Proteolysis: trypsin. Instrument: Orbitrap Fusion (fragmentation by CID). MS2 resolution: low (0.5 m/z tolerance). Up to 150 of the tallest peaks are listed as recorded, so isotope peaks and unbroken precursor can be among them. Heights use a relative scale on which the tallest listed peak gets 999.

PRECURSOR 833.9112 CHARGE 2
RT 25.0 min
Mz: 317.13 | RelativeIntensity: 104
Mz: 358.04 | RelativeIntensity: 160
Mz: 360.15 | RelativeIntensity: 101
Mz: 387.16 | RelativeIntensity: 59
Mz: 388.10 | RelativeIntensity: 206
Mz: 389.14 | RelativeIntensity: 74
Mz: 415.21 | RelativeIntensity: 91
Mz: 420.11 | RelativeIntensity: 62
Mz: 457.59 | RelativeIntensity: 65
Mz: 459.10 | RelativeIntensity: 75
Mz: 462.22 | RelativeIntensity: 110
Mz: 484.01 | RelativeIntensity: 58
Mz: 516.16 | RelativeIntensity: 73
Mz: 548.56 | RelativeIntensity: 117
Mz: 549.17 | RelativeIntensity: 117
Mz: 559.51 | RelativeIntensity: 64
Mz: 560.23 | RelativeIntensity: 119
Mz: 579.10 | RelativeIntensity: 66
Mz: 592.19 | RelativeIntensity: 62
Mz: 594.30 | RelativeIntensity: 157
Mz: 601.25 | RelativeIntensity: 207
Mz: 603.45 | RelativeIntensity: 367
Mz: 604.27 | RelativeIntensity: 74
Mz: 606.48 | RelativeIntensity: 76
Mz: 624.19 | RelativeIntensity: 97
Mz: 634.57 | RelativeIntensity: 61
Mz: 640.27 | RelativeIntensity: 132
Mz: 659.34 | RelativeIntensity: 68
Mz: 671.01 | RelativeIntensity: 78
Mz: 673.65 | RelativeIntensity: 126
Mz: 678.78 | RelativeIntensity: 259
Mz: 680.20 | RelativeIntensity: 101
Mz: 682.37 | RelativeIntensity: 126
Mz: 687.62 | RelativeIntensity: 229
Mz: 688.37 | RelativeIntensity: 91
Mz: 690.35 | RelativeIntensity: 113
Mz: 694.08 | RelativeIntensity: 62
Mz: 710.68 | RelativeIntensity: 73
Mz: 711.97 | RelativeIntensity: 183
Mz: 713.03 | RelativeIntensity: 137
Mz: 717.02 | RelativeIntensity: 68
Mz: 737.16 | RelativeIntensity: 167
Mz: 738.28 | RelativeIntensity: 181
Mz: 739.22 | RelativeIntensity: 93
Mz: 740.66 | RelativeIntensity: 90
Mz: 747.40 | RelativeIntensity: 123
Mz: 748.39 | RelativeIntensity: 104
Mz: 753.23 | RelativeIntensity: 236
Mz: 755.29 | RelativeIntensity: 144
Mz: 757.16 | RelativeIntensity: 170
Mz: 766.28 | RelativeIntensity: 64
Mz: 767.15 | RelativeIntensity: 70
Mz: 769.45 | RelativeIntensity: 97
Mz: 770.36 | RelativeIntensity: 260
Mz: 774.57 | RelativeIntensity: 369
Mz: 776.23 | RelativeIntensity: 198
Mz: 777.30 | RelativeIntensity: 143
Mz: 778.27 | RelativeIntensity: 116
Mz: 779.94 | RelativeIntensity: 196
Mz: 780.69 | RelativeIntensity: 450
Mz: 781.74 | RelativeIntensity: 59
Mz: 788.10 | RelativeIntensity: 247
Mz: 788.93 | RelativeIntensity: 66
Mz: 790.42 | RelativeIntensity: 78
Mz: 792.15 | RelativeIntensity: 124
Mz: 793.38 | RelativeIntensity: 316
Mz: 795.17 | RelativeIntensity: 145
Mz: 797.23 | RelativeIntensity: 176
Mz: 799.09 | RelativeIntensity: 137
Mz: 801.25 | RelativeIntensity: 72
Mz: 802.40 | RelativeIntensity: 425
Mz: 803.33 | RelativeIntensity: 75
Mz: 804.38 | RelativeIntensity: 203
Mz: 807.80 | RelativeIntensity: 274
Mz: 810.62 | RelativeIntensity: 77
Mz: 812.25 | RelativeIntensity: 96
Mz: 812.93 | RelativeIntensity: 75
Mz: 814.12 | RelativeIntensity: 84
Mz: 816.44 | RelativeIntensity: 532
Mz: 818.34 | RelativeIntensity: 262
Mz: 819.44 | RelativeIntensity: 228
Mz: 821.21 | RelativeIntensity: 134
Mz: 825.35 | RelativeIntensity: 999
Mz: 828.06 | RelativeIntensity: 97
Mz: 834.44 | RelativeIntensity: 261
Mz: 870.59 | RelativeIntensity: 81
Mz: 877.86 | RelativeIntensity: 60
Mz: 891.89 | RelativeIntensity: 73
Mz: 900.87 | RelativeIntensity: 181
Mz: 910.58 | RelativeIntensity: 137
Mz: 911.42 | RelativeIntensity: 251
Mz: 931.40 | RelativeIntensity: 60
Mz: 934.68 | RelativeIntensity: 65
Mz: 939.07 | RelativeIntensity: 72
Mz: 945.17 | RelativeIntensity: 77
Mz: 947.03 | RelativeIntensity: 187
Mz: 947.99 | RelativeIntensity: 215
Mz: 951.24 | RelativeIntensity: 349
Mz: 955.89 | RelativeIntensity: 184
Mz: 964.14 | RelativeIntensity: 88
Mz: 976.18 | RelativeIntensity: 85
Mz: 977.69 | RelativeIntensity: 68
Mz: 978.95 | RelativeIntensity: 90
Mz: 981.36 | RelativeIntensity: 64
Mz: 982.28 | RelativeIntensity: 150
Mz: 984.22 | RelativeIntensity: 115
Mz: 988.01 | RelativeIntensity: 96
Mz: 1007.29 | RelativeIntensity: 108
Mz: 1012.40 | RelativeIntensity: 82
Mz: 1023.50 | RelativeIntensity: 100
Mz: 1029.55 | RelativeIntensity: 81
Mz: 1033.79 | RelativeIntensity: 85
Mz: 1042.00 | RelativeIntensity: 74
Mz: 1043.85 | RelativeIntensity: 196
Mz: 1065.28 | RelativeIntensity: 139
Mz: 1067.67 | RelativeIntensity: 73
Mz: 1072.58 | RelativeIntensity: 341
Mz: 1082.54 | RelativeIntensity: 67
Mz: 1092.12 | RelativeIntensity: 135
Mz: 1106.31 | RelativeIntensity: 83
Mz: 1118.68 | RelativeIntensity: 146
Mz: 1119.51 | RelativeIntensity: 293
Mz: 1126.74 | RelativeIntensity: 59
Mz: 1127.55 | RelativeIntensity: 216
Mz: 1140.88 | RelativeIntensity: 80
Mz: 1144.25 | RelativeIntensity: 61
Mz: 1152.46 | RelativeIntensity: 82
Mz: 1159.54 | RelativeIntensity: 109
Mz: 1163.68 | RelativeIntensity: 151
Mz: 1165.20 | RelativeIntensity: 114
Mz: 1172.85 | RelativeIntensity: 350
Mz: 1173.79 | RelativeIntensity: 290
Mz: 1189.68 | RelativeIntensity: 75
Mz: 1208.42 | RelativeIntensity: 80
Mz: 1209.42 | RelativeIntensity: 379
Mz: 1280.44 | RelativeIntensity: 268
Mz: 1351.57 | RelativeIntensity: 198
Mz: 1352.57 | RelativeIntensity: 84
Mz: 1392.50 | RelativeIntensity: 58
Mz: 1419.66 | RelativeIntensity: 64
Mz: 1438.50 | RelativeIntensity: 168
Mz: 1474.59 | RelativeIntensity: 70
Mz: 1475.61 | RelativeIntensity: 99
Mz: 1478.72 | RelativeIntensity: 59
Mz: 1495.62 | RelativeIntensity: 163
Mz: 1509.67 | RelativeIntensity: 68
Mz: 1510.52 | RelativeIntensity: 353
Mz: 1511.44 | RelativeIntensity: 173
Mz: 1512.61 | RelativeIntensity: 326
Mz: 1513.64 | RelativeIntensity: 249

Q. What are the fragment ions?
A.
816.44	b8-H2O or y6-NH3
603.45	b5
388.10	b2
1118.68	b10
549.17	y4
690.35	b6
462.22	y3
317.13	b1
360.15	a2
1208.42	y11
459.10	b3
604.27	b5 iso1
389.14	b2 iso1
516.16	b4
1474.59	b13-H2O
981.36	b9

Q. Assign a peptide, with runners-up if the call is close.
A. [+229.1629]-SAAGSSSGFHSWTR (0.95)

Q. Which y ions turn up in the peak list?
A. y3, y4 and y11.